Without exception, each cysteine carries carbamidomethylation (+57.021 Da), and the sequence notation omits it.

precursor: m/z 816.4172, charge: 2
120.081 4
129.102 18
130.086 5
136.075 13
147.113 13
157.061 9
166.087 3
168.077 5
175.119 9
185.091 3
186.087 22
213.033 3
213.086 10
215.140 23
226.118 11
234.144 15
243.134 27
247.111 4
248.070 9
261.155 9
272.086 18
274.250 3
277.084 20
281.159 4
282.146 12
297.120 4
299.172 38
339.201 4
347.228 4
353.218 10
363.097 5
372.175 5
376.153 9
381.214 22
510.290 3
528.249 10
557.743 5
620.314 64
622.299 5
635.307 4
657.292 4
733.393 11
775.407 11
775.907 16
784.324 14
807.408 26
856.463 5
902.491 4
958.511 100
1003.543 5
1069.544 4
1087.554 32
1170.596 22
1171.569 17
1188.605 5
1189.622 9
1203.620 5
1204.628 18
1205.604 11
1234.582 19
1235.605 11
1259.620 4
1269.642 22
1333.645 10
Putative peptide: QGIVM[Oxidation]EPQLPSNFR
Est. probability: 99%
Modifications: oxidation on M5 | Molecular formula: C71H114N20O22S | Calculated monoisotopic mass: 1630.8137 Da | Backbone bonds with an ion: 8 of 13 | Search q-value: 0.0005 | Measured neutral mass: 1630.820 Da | Order taken from the database: Q1-G2, P7-Q8, P10-F13
Fragment matches: imm F (120.081), b2-H2O (168.077), y1 (175.119), internal-PS (185.091), b2 (186.087), internal-PQ (226.118), internal-VM[Oxidation] (247.111), internal-M[Oxidation]E (277.084), b3-H2O (281.159), b3-NH3 (282.146), b3 (299.172), internal-PQL (339.201), internal-VM[Oxidation]E (376.153), b4-NH3 (381.214), b5-NH3 (528.249), y5 (620.314), b6-NH3 (657.292), y6 (733.393), p-H2O²⁺ (807.408), y8 (958.511), y9-H2O (1069.544), y9 (1087.554), y10-CH4SO (1170.596), y10 (1234.582), y11 (1333.645)

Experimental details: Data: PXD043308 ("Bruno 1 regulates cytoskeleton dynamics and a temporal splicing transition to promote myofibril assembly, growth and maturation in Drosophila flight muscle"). organism=Drosophila melanogaster. Experimental condition: material: flight muscle. The sample was digested using trypsin. Precursors were fragmented using HCD; instrument: Q Exactive HF.